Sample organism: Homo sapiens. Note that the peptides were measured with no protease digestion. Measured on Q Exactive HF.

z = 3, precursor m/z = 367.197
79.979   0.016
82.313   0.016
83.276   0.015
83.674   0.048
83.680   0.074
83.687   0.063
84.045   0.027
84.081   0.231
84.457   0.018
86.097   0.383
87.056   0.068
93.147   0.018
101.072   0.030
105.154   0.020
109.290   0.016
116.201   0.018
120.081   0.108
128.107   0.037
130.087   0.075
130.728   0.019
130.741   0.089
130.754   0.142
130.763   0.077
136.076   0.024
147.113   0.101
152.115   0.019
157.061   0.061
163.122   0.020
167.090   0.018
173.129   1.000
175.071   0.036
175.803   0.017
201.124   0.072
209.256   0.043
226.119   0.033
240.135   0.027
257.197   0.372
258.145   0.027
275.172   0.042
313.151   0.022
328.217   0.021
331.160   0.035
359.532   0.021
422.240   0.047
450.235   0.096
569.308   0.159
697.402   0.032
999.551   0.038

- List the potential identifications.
  SISDKFFQK, 0.99

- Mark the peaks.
  147.113  y1
275.172  y2
422.240  y3
569.308  y4
697.402  y5
450.235  y7++
201.124  b2
130.087  y1-NH3
258.145  y2-NH3
331.160  b6-NH3++
173.129  a2
84.045  immonium Q-NH3
84.081  immonium K-NH3
86.097  immonium L/I
101.072  immonium Q
120.081  immonium F

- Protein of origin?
  Hephaestin (HEPH, Q9BQS7), residues 411 to 419.